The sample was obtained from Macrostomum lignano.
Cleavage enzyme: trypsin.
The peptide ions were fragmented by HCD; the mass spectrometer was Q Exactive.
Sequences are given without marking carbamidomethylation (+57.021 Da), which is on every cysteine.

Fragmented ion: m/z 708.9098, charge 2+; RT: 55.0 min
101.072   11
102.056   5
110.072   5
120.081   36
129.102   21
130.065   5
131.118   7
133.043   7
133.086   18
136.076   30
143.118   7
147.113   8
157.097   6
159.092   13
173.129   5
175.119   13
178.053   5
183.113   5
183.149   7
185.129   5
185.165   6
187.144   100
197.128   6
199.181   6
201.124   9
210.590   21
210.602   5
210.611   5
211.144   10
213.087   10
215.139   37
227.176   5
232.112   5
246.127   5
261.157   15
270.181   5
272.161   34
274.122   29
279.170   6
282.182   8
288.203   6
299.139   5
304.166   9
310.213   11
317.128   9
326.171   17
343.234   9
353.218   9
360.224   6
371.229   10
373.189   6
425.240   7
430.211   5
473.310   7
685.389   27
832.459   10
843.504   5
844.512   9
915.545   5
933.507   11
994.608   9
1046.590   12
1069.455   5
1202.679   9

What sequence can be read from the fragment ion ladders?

The precursor at m/z 708.9098, charge 2+, has a neutral mass of 1415.805 Da.

Beginning at water plus a proton (19.018), read the y ions from the C-terminus:
y1 147.113: +128.095 = K
y2 261.157: +114.044 = N
y3 360.224: +99.067 = V
y4 473.310: +113.086 = L/I
y6 685.389: +212.079 = maybe D + P; order not shown
y7 832.459: +147.070 = F
y8 933.507: +101.048 = T
y9 1046.590: +113.083 = L/I
y(n) 1202.679: +156.089 = maybe R, or G + V; order not shown
Between the last y ion and the whole peptide (MH+): 214.13 = maybe L/I + T; order not shown

Start at 1.007 (a proton) and follow the b series from the N-terminus:
b2 215.139: +214.132 = maybe L/I + T; order not shown
b3 272.161: +57.022 = G
b4 371.229: +99.068 = V

From these steps alone: <gap 214.132>GVLTF<gap 212.079>LVNK. Each L may be isoleucine.

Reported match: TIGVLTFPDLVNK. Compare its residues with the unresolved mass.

- TI: calculated 214.132, observed 214.132
- PD: calculated 212.080, observed 212.079
Calculated mass 1415.802 Da; observed 1415.805 Da.

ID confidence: 0.99
Labelled peaks:
147.113: y1
261.157: y2
360.224: y3
473.310: y4
685.389: y6
832.459: y7
933.507: y8
1046.590: y9
1202.679: y11
215.139: b2
272.161: b3
371.229: b4
129.102: y1-H2O
197.128: b2-H2O
353.218: b4-H2O
187.144: a2
343.234: a4
157.097: internal-GV
213.087: internal-PD
270.181: internal-IGV
326.171: internal-PDL
425.240: internal-PDLV
120.081: Imm-F